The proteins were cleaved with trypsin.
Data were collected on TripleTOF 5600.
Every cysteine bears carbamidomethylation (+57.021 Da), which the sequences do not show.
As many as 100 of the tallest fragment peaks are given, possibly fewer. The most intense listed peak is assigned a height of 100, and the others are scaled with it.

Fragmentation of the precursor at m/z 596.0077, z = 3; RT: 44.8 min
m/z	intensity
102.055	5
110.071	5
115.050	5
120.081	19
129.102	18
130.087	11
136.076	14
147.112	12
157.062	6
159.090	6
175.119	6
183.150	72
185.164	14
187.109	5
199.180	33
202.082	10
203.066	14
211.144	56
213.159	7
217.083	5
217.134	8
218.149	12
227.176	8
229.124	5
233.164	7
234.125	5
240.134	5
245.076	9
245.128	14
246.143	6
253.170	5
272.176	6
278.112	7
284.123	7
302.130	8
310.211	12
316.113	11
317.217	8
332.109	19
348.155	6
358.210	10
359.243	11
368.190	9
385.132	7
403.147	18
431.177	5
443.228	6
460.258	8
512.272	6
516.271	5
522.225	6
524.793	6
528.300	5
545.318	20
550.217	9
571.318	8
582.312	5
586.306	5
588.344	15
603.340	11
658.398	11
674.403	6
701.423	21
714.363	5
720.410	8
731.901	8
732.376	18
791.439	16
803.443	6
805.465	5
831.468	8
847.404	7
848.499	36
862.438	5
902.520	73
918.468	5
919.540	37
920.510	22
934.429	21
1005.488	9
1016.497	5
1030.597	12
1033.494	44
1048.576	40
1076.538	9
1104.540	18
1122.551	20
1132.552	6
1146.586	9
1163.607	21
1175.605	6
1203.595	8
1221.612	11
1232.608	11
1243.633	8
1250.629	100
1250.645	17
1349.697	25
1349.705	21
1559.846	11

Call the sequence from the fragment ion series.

The precursor's neutral mass is 1785.001 Da, given m/z 596.0077 and charge 3+.

y ladder from the C-terminus, baseline water + proton = 19.018:
y1 147.112: +128.094 = K
y2 218.149: +71.037 = A
y3 317.217: +99.068 = V
y5 588.344: +271.127 = a gap that may be D + R (this step gives no order)
y6 701.423: +113.079 = L/I
y7 848.499: +147.076 = F
y8 919.540: +71.041 = A
y9 1048.576: +129.036 = E
y10 1163.607: +115.031 = D
y11 1250.645: +87.038 = S
y12 1349.705: +99.060 = V
y14 1559.846: +210.141 = a gap that may be L/I + P (this step gives no order)
From the final y ion to the whole peptide (MH+): 226.16 = tentatively L/I + L/I

Result: [226.16 Da][210.141 Da]VSDEAFL[271.127 Da]VAK, incomplete where a mass is shown. Any L could be I.

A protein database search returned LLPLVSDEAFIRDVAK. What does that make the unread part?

226.16: LL, 226.168 by calculation
210.141: PL, 210.137 by calculation
271.127: RD, 271.128 by calculation
The whole peptide comes to 1785.004 Da, against 1785.001 measured.

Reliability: very high, 99%
Interpreted peaks:
902.520 y8-NH3
1048.576 y9
919.540 y8
848.499 y7
199.180 a2
920.510 b9-H2O
1349.705 y12
1163.607 y10
701.423 y6
332.109 internal-SDE
120.081 immonium F
129.102 y1-H2O
403.147 internal-SDEA
1250.645 y11
588.344 y5
310.211 internal-PLV
218.149 y2
147.112 y1
1559.846 y14
1232.608 y11-H2O
130.087 y1-NH3
316.113 internal-DEA
1146.586 y10-NH3
317.217 y3
571.318 y5-NH3
831.468 y7-NH3
227.176 b2
731.901 y13^2
512.272 internal-PLVSD
348.155 internal-EAF
524.793 y9^2
102.055 immonium E
431.177 internal-VSDE
582.312 y10^2
516.271 y9-NH3^2